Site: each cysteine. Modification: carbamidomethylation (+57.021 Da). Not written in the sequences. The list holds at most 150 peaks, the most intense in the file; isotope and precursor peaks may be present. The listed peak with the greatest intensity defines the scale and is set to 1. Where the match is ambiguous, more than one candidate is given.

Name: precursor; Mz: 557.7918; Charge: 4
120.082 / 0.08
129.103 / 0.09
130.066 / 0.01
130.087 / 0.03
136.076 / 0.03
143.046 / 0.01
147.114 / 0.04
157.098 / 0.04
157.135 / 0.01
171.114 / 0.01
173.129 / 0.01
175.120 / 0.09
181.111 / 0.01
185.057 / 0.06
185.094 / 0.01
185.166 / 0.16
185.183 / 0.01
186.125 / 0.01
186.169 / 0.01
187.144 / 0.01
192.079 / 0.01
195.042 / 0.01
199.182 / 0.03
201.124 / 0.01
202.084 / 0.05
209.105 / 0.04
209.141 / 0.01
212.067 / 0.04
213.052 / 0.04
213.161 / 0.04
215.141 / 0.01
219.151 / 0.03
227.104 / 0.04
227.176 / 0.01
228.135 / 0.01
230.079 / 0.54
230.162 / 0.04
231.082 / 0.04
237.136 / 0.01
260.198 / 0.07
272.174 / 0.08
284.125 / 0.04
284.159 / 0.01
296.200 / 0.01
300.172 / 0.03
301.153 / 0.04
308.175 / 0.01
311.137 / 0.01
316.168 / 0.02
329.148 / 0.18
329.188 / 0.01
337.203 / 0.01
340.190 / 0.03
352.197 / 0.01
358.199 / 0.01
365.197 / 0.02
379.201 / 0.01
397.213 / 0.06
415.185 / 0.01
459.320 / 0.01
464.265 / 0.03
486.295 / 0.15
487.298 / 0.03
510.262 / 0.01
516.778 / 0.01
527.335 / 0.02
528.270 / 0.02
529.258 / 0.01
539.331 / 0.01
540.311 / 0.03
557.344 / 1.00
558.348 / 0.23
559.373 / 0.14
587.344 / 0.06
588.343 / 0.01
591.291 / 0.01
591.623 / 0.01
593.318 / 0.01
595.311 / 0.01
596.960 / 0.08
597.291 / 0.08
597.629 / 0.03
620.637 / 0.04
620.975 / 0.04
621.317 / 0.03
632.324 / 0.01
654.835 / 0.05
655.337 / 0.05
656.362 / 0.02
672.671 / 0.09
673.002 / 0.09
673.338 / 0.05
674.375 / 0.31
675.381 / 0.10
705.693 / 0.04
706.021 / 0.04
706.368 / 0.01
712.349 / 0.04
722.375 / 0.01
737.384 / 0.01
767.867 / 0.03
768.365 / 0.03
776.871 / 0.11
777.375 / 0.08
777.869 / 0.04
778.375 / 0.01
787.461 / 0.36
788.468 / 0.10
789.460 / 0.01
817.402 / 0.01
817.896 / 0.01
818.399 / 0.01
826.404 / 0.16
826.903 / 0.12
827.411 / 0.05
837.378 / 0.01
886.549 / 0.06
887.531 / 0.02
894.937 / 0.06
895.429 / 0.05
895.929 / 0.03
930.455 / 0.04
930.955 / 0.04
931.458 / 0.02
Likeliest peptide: IVGVAHVEDFESIEEDKRR
Probability: 99%
PTMs: none
Explained intensity: 29%
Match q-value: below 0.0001
Precursor neutral mass: 2227.138 Da
Order not fixed by the main ion series: G3-V4, F10-E11, S12-E14, E15-D16, K17-R18
Explained peaks: 120.082: imm(F), 175.120: y1, 185.166: a2, 186.169: a2 M+1, 213.161: b2, 228.135: GVA internal, 230.162: y3^2, 308.175: VAH internal, 352.197: y5^2, 365.197: GVAH internal, 459.320: y3, 516.778: y8^2, 596.960: y14^3, 597.291: y14^3 M+1, 597.629: y14^3 M+2, 620.637: y15^3, 620.975: y15^3 M+1, 654.835: y10^2, 655.337: y10^2 M+1, 672.671: y17^3, 673.002: y17^3 M+1, 673.338: y17^3 M+2, 705.693: y18^3, 706.021: y18^3 M+1, 712.349: y11^2, 767.867: y12-18^2, 768.365: y12-18^2 M+1, 776.871: y12^2, 777.375: y12^2 M+1, 817.402: y13-18^2, 817.896: y13-17^2, 818.399: y13-17^2 M+1, 826.404: y13^2, 826.903: y13^2 M+1, 827.411: y13^2 M+2, 894.937: y14^2, 930.455: y15^2, 930.955: y15^2 M+1, 931.458: y15^2 M+2

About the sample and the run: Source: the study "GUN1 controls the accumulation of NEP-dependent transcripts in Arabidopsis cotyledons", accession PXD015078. The sample was obtained from Arabidopsis thaliana. Conditions of this sample: strain: Col-0; genotype: wild type; material: seedlings (cotyledons); treatment: lincomycin; time: 6 days after sowing; extract: soluble protein fraction. The protease used was trypsin. Data acquired on Q Exactive.